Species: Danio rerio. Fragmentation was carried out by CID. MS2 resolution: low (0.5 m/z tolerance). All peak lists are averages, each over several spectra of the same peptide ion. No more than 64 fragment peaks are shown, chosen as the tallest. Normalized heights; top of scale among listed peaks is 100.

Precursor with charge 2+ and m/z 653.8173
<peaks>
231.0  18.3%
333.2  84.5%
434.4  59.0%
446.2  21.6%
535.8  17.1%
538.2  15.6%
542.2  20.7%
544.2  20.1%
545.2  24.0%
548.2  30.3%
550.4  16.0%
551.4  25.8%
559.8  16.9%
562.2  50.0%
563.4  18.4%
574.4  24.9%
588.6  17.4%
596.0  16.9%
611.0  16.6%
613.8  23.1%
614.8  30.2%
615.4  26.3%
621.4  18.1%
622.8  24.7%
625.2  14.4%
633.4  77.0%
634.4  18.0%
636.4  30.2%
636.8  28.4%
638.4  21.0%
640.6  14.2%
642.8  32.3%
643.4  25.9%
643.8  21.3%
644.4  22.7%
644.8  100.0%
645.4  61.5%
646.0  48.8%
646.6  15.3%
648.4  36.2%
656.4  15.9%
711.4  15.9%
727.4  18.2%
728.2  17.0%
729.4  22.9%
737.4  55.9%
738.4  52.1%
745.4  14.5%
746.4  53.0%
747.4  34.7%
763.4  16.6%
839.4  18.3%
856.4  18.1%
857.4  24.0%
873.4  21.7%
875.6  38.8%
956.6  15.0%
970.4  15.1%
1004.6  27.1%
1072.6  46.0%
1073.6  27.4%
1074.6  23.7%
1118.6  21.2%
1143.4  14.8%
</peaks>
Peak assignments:
- y2, 333.2
- y3, 434.4
- y4, 562.2
- y5, 633.4
- y6, 746.4
- y7, 875.6
- y8, 1004.6
- y9, 1118.6
- y9^2+, 559.8
- b7, 745.4
- b8, 873.4
- y5-H2O, 615.4
- y6-NH3, 729.4
- b6-H2O, 656.4
- b7-H2O, 727.4
- b8-NH3, 856.4
- b9-H2O, 956.6
- b5-NH3 or y4-H2O, 544.2
- p-H2O^2+, 644.8
- y5 13C, 634.4
Top candidate: TSNEELAQTWK
Reliability: 99%
Mods: none
Elemental formula: C56H87N15O21
Stretches of unproven order: T1-S2, W10-K11